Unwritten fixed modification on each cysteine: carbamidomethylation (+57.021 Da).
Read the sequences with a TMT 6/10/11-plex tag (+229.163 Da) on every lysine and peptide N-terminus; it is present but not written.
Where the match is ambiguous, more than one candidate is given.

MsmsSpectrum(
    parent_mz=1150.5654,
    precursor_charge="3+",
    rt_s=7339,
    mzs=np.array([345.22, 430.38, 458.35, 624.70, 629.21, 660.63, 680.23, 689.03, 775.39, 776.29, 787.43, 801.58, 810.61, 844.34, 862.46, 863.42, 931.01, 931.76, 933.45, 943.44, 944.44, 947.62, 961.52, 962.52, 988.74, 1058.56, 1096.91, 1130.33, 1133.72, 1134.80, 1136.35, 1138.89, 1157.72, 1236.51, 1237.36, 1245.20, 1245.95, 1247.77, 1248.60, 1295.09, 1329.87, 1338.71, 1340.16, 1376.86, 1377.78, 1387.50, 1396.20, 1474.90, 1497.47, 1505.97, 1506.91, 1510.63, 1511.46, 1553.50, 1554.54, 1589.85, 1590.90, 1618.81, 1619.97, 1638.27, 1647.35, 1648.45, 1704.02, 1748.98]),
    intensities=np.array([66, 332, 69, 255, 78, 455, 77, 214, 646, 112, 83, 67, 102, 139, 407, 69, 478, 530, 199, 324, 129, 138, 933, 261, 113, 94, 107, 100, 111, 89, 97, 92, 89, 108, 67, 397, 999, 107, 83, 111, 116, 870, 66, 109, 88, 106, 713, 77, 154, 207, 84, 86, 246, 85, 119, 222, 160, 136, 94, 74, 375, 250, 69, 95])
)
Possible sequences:
#1 DLSDDSVPVTSEDLEIEENWCKPGTR (0.99)
PTMs: only the fixed ones; Chemical formula: C141[13C]8H235N35[15N]2O54S; Error: +1.0 ppm; Cleavages seen: 18 of 25; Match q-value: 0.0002
Marked peaks:
mz,ion
345.22,b1
430.38,y4
458.35,b2
624.70,y8++
689.03,y9++
775.39,b5
776.29,b5 M+1
862.46,b6
863.42,b6 M+1
931.01,y13++ or y22+++
947.62,y6
961.52,b7
962.52,b7 M+1
988.74,y14++
1058.56,b8
1096.91,y16++
1133.72,y7
1134.80,y7 M+1
1157.72,b9
1245.20,y19++
1247.77,y8
1248.60,y8 M+1
1295.09,y20++
1376.86,y9
1377.78,y9 M+1
1474.90,b12
1505.97,y10
1506.91,y10 M+1
1510.63,b22++
1553.50,y25++
1589.85,b13
1590.90,b13 M+1
1618.81,y11
1619.97,y11 M+1
1638.27,b25++

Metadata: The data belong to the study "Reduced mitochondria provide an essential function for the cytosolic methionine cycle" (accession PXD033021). Sample organism: Paratrimastix pyriformis. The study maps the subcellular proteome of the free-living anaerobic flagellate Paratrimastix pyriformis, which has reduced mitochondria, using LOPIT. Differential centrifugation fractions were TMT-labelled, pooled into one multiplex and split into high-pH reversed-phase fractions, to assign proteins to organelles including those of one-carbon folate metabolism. Experimental condition: material: cells; tmt channels: differential centrifugation subcellular fractions (LOPIT). Peptides were generated by digestion with trypsin. Instrument: Orbitrap Fusion; fragmentation: CID. Fragment tolerance: 0.5 m/z.